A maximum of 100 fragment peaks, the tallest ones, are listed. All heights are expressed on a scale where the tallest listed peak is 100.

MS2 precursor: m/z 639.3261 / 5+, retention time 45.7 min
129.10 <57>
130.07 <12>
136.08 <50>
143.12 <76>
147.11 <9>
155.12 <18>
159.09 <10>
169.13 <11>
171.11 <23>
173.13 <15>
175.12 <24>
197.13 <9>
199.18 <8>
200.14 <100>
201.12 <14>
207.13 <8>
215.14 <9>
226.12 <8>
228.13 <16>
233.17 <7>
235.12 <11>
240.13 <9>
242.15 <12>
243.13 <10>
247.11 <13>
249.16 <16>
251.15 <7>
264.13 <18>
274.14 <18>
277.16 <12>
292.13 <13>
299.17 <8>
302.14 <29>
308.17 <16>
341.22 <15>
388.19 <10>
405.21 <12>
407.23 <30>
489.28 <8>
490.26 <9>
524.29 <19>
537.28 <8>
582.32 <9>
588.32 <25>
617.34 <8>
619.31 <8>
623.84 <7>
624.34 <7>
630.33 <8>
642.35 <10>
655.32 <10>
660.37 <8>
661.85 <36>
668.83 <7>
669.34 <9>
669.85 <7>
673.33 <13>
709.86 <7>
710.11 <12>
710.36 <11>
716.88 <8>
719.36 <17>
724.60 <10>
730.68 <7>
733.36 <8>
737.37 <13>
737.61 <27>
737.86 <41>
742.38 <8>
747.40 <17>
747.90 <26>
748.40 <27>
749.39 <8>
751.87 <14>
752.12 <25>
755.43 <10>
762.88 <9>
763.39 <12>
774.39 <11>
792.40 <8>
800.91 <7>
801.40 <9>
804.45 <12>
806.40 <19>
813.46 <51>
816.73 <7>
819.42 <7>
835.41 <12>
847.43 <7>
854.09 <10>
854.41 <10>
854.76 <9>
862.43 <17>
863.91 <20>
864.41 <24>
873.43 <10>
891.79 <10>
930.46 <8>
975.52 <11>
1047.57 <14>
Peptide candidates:
1. GLQYLLEK[+58.0055]GDYKDSSDFGAPHPQVQSVR: very weak, 35%
2. GLQYLLEKGDYK[+58.0055]DSSDFGAPHPQVQSVR: very weak, 35%
Matched peaks (first sequence): 136.08 is imm(Y), 143.12 is a2, 171.11 is b2, 175.12 is y1, 226.12 is int. GAP, 299.17 is b3, 405.21 is int. LQY, 407.23 is y7++, 489.28 is y4, 524.29 is y9++, 588.32 is y11++, 661.85 is y12++, 673.33 is b17+++, 710.36 is y13-H2O++, 719.36 is y13++, 730.68 is y20+++, 762.88 is y14++, 806.40 is y15++, 813.46 is y7, 863.91 is y16++, 864.41 is y16++ 13C, 873.43 is y23+++, 1047.57 is y9

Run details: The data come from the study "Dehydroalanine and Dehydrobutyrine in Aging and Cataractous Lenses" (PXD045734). The sample under study is from Homo sapiens. Enzymatic digestion was performed using trypsin. Instrument = Q Exactive; fragmentation = HCD.